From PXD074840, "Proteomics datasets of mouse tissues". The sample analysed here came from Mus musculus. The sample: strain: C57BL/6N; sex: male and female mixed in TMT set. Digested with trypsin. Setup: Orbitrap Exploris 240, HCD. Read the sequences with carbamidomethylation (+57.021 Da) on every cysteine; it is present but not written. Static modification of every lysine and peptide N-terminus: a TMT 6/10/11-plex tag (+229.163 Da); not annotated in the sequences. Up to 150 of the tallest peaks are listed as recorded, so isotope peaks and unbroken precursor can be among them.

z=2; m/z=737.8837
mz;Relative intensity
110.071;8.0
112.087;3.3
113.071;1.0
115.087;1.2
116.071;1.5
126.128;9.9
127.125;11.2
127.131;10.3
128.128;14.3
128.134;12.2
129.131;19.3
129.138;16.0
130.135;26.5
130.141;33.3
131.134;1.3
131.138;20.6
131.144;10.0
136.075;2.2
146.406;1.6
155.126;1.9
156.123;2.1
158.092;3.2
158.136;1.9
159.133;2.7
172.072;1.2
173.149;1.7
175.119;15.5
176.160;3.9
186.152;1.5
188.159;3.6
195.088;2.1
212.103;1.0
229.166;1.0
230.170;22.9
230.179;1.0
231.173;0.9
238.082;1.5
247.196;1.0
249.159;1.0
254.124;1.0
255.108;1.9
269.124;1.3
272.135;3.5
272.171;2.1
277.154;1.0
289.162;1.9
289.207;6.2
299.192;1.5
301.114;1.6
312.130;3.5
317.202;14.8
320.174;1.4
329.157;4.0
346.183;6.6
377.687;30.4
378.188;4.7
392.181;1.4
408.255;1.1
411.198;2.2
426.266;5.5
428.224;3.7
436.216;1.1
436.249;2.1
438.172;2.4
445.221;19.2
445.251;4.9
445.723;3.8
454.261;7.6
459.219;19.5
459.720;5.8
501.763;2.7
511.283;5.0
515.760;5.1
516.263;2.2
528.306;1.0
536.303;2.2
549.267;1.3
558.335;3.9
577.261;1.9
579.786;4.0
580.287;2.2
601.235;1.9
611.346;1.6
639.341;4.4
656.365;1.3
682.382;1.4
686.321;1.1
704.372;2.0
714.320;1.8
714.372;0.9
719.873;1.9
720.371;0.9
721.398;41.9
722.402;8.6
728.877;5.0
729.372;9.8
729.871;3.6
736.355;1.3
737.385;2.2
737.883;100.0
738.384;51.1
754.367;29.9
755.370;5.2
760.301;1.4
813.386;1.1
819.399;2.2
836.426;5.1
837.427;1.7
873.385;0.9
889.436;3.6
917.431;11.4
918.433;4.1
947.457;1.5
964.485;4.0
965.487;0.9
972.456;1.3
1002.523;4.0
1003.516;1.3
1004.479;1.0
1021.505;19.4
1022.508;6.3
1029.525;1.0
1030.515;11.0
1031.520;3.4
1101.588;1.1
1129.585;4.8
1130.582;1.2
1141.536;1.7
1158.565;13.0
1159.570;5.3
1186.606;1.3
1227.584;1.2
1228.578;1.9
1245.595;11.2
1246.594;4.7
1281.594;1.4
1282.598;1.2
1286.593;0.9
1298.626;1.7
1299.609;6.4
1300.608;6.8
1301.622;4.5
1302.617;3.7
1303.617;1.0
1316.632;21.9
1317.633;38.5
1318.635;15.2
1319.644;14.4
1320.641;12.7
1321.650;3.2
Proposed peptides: {"SHGQDYLVGNR": "near certain, 99%"}
Molecular formula: C60[13C]4H100N19[15N]O20 | Order not fixed by the main ion series: none
Peak identities:
mz,ion
175.12,y1
289.16,y2
346.18,y3
445.25,y4
558.34,y5
721.40,y6
836.43,y7
964.49,y8
1021.51,y9
1158.57,y10
579.79,y10++
317.20,b1
454.26,b2
511.28,b3
639.34,b4
754.37,b5
377.69,b5++
917.43,b6
459.22,b6++
1030.52,b7
515.76,b7++
1129.59,b8
1186.61,b9
158.09,y1-NH3
272.14,y2-NH3
329.16,y3-NH3
428.22,y4-NH3
704.37,y6-NH3
819.40,y7-NH3
947.46,y8-NH3
1004.48,y9-NH3
1141.54,y10-NH3
436.25,b2-H2O
289.21,a1
426.27,a2
611.35,a4
889.44,a6
1002.52,a7
1101.59,a8
728.88,precursor-H2O++
729.37,precursor-NH3++
737.88,precursor++
172.07,int(GN)
195.09,int(HG)
249.16,int(YL-CO)
277.15,int(YL)
301.11,int(GQD)
392.18,int(DYL)
438.17,int(HGQD)
110.07,imm. H
112.09,imm. R-NH3
136.08,imm. Y
230.17,tag ion
126.13,reporter ion
127.13,reporter ion
127.13,reporter ion
128.13,reporter ion
128.13,reporter ion
129.13,reporter ion
129.14,reporter ion
130.14,reporter ion
130.14,reporter ion
131.13,reporter ion
131.14,reporter ion
131.14,reporter ion
231.17,tag ion M+1
378.19,b5++ M+1
459.72,b6++ M+1
516.26,b7++ M+1
580.29,y10++ M+1
722.40,y6 M+1
729.87,precursor-NH3++ M+1
738.38,precursor++ M+1
755.37,b5 M+1
837.43,y7 M+1
918.43,b6 M+1
965.49,y8 M+1
1022.51,y9 M+1
1031.52,b7 M+1
1130.58,b8 M+1
1159.57,y10 M+1